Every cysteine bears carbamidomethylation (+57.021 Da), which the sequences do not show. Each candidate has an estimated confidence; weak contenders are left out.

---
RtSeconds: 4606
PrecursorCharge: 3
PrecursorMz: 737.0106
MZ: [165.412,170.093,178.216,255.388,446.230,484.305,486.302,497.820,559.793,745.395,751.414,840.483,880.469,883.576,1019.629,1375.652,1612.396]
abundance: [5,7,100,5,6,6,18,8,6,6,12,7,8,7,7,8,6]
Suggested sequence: NMAFQK(gg)YSNMEQSLFTR
Assignment confidence: 0.60
Matched peaks:
  751.41 y6
  880.47 y7
  1375.65 y11

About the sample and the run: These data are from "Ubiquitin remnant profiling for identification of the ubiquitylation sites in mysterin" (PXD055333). Organism: Homo sapiens. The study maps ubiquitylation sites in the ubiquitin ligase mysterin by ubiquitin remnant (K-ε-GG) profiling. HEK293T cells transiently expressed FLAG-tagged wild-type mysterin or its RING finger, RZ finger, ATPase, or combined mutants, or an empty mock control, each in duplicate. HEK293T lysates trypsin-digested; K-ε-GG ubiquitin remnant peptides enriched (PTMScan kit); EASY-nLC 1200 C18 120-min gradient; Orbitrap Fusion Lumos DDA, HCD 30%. The sample: strain: HEK293T; material: cells; genotype: mysterin RING finger mutant (H4014N) overexpression; extract: K-ε-GG ubiquitin remnant peptide enrichment. Proteolysis was carried out with trypsin. MS instrument: Orbitrap Fusion Lumos | fragmentation: HCD.